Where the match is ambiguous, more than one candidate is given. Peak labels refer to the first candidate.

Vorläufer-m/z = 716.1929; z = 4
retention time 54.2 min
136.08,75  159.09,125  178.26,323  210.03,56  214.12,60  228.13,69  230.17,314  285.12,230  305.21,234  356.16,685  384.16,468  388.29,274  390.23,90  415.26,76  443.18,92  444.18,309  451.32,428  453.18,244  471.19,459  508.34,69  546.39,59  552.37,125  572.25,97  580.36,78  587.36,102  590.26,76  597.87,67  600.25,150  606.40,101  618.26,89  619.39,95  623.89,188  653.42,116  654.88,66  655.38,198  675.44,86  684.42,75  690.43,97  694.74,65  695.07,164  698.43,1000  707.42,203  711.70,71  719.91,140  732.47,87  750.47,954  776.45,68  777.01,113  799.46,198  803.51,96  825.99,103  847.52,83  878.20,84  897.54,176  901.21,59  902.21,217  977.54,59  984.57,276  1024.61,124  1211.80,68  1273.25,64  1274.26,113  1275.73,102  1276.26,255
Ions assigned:
y1 +K[+304.2071]: 451.32
y5: 1211.80
y5(2+): 606.40
y8(2+) +ELV: 777.01
b5(2+): 597.87
b6(2+) +D: 655.38
b7(2+) +E: 719.91
b8(2+) +L: 776.45
b9(2+) +V: 825.99
precursor-H2O(4+): 711.70
intact tag: 305.21
Possible sequences:
* [+304.2071]-SK[+304.2071]QLEDELVSLQK[+304.2071]K[+304.2071] | 90%
Mods: a TMTpro tag on the N-terminus, a TMTpro tag on K2, a TMTpro tag on K13 and a TMTpro tag on K14 | Formula: C103[13C]28H225N23[15N]8O37 | Theoretical neutral mass: 2860.7380 Da | Explained intensity: 14% | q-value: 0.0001 | From protein: Tropomyosin alpha-1 chain (Tpm1, P58771) | Location: 36-49

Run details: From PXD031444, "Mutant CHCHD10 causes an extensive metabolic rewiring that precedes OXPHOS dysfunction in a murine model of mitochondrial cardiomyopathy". The sample was prepared from Mus musculus. Digestion enzyme: trypsin. Peptides were fragmented with HCD and the spectra were recorded on Orbitrap Fusion Lumos.